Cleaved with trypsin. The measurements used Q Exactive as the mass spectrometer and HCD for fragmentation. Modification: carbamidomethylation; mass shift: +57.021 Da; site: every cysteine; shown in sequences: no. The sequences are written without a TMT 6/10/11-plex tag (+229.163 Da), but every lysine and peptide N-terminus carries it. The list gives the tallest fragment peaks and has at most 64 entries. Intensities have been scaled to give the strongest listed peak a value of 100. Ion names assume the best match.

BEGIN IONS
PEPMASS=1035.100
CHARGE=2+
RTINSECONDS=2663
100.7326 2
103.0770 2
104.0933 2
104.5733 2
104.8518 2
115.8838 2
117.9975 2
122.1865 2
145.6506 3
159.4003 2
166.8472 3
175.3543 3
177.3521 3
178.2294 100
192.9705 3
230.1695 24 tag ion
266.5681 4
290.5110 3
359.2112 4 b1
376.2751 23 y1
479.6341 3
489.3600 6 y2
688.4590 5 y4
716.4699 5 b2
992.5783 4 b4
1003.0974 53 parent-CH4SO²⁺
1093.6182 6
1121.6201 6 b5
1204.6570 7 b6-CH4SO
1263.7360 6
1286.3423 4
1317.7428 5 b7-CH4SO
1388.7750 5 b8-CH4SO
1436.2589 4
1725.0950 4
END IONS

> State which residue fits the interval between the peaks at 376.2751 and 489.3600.
Peak-to-peak difference 113.0849; matches leucine or isoleucine (L/I), residue mass 113.0841.

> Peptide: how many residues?
Residue count: 11.

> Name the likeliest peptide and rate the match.
EKFEEM(ox)IAQIK (0.99)

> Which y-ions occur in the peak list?
y1, y2 and y4.

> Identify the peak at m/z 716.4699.
Peak m/z 716.4699 -> b2: the first 2 residues (EK), charge 1+.